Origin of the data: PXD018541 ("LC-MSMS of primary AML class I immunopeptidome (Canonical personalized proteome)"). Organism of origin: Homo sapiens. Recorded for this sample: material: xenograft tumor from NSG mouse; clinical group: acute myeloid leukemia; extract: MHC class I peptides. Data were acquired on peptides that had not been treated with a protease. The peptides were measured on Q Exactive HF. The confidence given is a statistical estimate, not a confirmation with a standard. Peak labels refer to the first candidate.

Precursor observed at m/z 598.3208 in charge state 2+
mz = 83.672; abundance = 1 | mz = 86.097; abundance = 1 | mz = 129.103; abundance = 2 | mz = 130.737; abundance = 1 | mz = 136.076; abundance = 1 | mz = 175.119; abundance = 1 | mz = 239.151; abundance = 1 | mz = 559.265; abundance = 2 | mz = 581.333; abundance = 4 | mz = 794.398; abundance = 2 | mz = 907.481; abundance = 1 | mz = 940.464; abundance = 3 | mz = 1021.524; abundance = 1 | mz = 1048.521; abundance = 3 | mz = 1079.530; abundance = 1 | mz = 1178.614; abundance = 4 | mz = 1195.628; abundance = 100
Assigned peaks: 175.119 is y1 +R, 940.464 is y8, 794.398 is b7, 907.481 is b8 +I, 1021.524 is b9 +N, 1079.530 is y9-NH3, 239.151 is b2-NH3, 1195.628 is prec, 86.097 is Imm-L/I, 136.076 is Imm-Y
Peptide: VRNGYGFINR
Estimated confidence: 90%
Modified residues: none; Molecular formula: C53H82N18O14; Mass error: +1.1 ppm; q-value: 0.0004; Precursor neutral mass: 1194.627 Da